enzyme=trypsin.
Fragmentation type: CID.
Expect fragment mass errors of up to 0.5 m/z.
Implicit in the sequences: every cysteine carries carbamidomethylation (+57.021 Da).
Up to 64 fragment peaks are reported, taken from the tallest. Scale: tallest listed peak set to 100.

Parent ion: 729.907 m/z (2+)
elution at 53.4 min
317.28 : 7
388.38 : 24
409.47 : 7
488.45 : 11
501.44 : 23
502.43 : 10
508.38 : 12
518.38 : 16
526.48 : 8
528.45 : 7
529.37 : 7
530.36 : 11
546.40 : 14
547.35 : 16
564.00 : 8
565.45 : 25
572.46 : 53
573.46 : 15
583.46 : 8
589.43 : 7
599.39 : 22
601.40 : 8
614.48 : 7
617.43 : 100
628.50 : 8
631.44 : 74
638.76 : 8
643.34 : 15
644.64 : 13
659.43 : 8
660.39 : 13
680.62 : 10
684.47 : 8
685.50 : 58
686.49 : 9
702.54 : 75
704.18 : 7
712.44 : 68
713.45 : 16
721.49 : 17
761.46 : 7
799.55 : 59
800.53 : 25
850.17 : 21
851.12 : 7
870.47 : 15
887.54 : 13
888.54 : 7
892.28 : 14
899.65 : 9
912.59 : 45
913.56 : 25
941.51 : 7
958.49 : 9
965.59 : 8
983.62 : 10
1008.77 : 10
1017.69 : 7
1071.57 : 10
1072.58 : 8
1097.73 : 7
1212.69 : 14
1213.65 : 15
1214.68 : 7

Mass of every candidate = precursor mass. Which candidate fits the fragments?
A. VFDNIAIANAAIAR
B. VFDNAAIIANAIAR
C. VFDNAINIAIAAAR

Candidate C.

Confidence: secure, 99%
Ion assignments: 317.28: y3 | 388.38: y4 | 501.44: y5 | 502.43: y5 isotope | 529.37: b5-H2O | 530.36: b5-NH3 | 547.35: b5 | 572.46: y6 | 573.46: y6 isotope | 643.34: b6-NH3 | 660.39: b6 | 680.62: y13++ | 685.50: y7 | 686.49: y7 isotope | 799.55: y8 | 800.53: y8 isotope | 870.47: b8-NH3 | 887.54: b8 | 888.54: b8 isotope | 912.59: y9 | 913.56: y9 isotope | 941.51: b9-NH3 | 958.49: b9 | 965.59: y10-H2O | 983.62: y10 | 1071.57: b10 | 1072.58: b10 isotope | 1097.73: y11 | 1212.69: y12 | 1213.65: b12 | 1214.68: b12 isotope